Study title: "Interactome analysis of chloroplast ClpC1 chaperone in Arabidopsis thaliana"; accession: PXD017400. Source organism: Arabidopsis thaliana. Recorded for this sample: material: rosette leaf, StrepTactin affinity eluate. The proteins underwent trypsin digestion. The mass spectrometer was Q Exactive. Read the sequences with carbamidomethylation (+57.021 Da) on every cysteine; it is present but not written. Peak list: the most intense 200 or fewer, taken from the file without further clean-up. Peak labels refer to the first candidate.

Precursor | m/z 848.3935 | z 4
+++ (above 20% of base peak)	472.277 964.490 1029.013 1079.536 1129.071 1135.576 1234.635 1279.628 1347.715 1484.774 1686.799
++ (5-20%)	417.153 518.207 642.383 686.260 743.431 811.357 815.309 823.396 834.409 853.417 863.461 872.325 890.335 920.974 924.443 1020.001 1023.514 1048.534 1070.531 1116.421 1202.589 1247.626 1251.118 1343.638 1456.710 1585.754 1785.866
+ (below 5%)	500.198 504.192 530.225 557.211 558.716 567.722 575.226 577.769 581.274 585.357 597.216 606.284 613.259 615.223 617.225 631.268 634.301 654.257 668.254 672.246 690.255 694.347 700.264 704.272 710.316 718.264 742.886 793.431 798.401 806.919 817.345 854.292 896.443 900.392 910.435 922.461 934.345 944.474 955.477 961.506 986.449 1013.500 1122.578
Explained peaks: 472.277 = y4; 585.357 = y5; 642.383 = y6; 743.431 = y7; 961.506 = y8; 1048.534 = y9; 1135.576 = y10; 1234.635 = y11; 1347.715 = y12; 1484.774 = y13; 742.886 = y13^2+; 806.919 = y14^2+; 863.461 = y15^2+; 920.974 = y16^2+; 964.490 = y17^2+; 1029.013 = y18^2+; 1079.536 = y19^2+; 1129.071 = y20^2+; 1202.589 = y21^2+; 1251.118 = y22^2+; 834.409 = y22^3+; 1279.628 = y23^2+; 853.417 = y23^3+; 896.443 = y24^3+; 518.207 = b5; 575.226 = b6; 704.272 = b7; 890.335 = b9; 944.474 = y8-17; 798.401 = y14-17^2+; 955.477 = y17-18^2+; 1020.001 = y18-18^2+; 1070.531 = y19-18^2+; 1247.626 = y23-64^2+; 500.198 = b5-18; 557.211 = b6-18; 686.260 = b7-18; 815.309 = b8-18; 872.325 = b9-18; 1116.421 = b11-18
Peptide call: AESETGEEGPM[Oxidation]VTESDIQHIVSSW[Dioxidation]TGIPVEK
Posterior probability: 90%
Chemical formula: C143H224N36O57S; Theoretical neutral mass: 3389.5457 Da; Precursor error: -0.2 ppm; Matched intensity: 76%; Protein match: Chaperone protein ClpC1, chloroplastic (CLPC1, Q9FI56); Protein positions: 560-590; Observed mass: 3389.545 Da; Residues the ladder does not order: A1-T5, P28-K31